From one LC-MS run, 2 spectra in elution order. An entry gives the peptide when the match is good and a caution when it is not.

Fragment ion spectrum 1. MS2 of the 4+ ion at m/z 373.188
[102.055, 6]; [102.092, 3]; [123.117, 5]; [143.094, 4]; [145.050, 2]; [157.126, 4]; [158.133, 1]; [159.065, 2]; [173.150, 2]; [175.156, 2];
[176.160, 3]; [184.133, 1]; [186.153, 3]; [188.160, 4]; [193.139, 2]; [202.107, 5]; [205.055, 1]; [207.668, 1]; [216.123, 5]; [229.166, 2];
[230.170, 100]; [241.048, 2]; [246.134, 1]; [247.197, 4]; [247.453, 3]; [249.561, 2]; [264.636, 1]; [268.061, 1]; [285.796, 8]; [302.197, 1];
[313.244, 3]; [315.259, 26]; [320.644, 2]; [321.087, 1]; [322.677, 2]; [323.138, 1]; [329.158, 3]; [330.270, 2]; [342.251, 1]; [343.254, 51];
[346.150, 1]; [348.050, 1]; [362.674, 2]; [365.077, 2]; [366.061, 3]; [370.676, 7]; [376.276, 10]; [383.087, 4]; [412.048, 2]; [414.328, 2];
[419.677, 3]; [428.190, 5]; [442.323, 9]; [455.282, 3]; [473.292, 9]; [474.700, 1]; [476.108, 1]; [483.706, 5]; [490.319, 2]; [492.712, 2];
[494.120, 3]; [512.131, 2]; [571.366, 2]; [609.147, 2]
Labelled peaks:
102.055	immonium E
230.170	intact tag
315.259	a1
320.644	y3-17^2
329.158	y3^2
343.254	b1
376.276	y1
414.328	a2
442.323	b2
473.292	y2-17
490.319	y2
571.366	b3
Suggested sequence: [TMT6plex]-LVEDM[Oxidation]ENK[TMT6plex], carrying a calcium ion in place of two protons (+37.947 Da) at an undetermined site (confidence 90%)

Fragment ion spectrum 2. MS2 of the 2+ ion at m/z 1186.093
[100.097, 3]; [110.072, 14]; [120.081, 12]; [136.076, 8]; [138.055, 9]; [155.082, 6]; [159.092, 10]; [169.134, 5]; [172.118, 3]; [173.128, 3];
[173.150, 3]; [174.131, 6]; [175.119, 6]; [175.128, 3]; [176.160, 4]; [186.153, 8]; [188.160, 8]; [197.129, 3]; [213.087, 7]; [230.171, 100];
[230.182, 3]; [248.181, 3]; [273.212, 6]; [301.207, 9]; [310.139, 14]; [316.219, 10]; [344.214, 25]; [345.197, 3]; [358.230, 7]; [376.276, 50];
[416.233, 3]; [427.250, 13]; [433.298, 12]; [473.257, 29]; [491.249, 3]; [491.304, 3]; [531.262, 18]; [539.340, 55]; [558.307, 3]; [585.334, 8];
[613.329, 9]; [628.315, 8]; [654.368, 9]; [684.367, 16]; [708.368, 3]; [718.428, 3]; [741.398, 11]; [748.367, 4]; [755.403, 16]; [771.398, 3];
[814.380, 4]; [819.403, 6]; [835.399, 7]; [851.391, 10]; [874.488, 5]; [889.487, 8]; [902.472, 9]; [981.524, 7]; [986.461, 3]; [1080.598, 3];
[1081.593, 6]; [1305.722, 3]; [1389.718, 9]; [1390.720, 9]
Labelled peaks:
120.081	immonium F
136.076	immonium Y
159.092	immonium W
230.171	intact tag
310.139	internal PPD
316.219	a1
344.214	b1
376.276	y1
427.250	b2-64
491.249	b2
539.340	y2
654.368	y3
771.398	b5-64
835.399	b5
981.524	y7
1080.598	y8
1389.718	y11
1390.720	y11 M+1
Suggested sequence: [TMT6plex]-NM[Oxidation]W[Oxidation]AAFPPDVGGNVDYK[TMT6plex] (confidence 40%) or [TMT6plex]-NM[Oxidation]WAAFP[Oxidation]PDVGGNVDYK[TMT6plex] (confidence 5%) or [TMT6plex]-NM[Oxidation]WAAFPP[Oxidation]DVGGNVDYK[TMT6plex] (confidence 5%)

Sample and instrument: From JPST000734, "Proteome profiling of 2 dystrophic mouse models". Organism of origin: Mus musculus. The sample: strain: C57BL/6 background; material: tibialis anterior muscle; health: mixed: healthy and Duchenne muscular dystrophy models; time: 16 weeks of age; multiplexed genotypes: wild type, mdx, mdx52 (3 mice each); fraction: IEF fraction 28. Digested with trypsin. Instrument: Q Exactive (fragmentation by HCD).